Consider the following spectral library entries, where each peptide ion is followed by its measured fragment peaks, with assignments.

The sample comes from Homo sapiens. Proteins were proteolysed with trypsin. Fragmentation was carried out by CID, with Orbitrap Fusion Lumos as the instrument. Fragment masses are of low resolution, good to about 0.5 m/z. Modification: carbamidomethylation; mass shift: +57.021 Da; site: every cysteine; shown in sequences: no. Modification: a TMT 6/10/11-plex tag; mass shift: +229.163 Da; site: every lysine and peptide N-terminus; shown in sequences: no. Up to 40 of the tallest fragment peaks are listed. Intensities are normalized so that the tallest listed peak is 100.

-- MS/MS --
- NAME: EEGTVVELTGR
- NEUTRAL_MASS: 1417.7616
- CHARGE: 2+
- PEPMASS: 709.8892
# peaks
230.24[15]
331.25[13] <a1>
359.22[23] <b1>
416.23[17]
446.24[39] <y4>
447.25[25]
460.24[11] <a2>
488.23[31] <b2>
489.24[17]
529.31[17]
594.82[9]
621.35[11]
646.31[21] <b4>
647.36[13]
674.39[15] <y6>
675.32[11]
679.39[21]
680.42[88]
688.54[100]
692.56[43]
701.40[91]
745.31[29] <b5>
746.34[34]
774.42[10]
844.38[21] <b6>
845.42[27]
931.47[20] <y9>
932.64[58]
973.48[32] <b7>
974.66[88]
1060.52[10] <y10>
1061.77[46]
1087.72[27]
1190.80[17]
1245.59[10]
1261.65[35]
1262.64[50]
1263.63[24]
1264.65[37]
1265.67[21]
Posterior probability: 0.99

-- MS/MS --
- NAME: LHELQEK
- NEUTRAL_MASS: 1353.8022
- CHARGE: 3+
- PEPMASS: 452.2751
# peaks
240.80[12] <b2 2+>
291.40[6]
305.29[48] <b3 2+>
305.90[11]
308.41[37]
317.24[17] <y3 2+>
347.84[22]
361.80[69] <b4 2+>
370.11[8]
373.86[12] <y4 2+>
376.24[41] <y1>
377.31[10] <y1 isotope>
412.13[19]
421.72[8]
425.98[100] <b5 2+>
430.63[26]
431.58[6]
434.79[14]
437.82[7]
438.50[6] <y5 2+>
440.74[18]
443.13[18]
443.85[22]
446.55[98] <parent-H2O 3+>
480.25[25] <b2>
481.31[10] <b2 isotope>
490.44[38] <b6 2+>
505.33[73] <y2>
506.34[13] <y2 isotope>
609.30[24] <b3>
610.25[9] <b3 isotope>
616.26[10] <y3-NH3>
633.35[51] <y3>
634.40[12] <y3 isotope>
642.31[9]
652.32[9]
722.37[23] <b4>
723.46[13] <b4 isotope>
729.35[6] <y4-NH3>
746.37[9] <y4>
Posterior probability: 0.99

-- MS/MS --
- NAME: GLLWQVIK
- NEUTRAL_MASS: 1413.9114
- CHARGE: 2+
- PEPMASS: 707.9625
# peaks
230.26[19]
287.20[18] <b1>
372.32[25] <a2>
376.28[81] <y1>
377.22[10] <y1 isotope>
400.24[49] <b2>
401.17[9] <b2 isotope>
485.31[15] <a3>
489.33[70] <y2>
490.34[17] <y2 isotope>
513.35[90] <b3>
514.39[7] <b3 isotope>
588.37[53] <y3>
603.33[19]
671.63[20]
686.29[7]
699.23[100] <parent-H2O 2+>
700.46[8]
716.50[26] <y4>
717.36[6] <y4 isotope>
812.72[9]
813.57[34]
827.60[71] <b5>
898.54[6] <a6>
902.59[90] <y5>
903.62[15] <y5 isotope>
926.60[77] <b6>
927.76[8] <b6 isotope>
1015.80[37] <y6>
1016.93[8] <y6 isotope>
1039.89[62]
1057.62[6]
1185.79[20]
1240.67[6]
1256.85[54]
1257.81[68]
1258.82[16]
1259.87[22]
1260.82[27]
1261.82[7]
Posterior probability: 0.99